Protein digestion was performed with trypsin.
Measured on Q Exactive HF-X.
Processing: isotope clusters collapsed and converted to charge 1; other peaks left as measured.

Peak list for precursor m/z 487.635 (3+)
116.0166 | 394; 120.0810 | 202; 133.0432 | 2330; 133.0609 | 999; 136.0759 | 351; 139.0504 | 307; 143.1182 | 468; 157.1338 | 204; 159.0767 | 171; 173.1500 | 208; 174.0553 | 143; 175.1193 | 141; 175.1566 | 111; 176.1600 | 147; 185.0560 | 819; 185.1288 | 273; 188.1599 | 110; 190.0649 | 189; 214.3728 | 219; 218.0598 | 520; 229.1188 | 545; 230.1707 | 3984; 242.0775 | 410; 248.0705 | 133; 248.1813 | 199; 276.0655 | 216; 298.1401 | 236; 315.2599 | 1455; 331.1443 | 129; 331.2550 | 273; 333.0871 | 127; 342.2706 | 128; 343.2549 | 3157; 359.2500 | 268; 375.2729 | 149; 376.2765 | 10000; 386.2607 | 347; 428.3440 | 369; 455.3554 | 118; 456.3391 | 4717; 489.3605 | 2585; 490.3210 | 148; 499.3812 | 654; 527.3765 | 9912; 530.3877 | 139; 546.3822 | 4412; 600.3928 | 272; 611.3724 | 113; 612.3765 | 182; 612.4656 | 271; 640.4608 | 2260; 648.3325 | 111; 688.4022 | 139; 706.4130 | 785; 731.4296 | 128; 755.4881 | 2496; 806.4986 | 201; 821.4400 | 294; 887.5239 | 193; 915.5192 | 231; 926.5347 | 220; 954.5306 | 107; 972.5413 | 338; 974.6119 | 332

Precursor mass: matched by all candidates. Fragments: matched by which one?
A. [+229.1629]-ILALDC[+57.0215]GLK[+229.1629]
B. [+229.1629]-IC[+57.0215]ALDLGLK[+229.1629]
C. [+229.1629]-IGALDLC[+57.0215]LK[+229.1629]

A

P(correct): 99%
Assignments:
imm C(cam): 133.0432
int(LA-CO): 157.1338
int(LA): 185.1288
int(C[+57.0215]G-CO): 190.0649
int(C[+57.0215]G): 218.0598
int(LD): 229.1188
cleaved tag: 230.1707
int(DC[+57.0215]-CO): 248.0705
int(DC[+57.0215]): 276.0655
a1: 315.2599
int(C[+57.0215]GL): 331.1443
int(DC[+57.0215]G): 333.0871
b1: 343.2549
y1-NH3: 359.2500
y1: 376.2765
a2: 428.3440
b2: 456.3391
y2: 489.3605
a3: 499.3812
b3: 527.3765
y3: 546.3822
a4: 612.4656
b4: 640.4608
y4-H2O: 688.4022
y4: 706.4130
b5: 755.4881
y5: 821.4400
a6: 887.5239
b6: 915.5192
b7-H2O: 954.5306
b7: 972.5413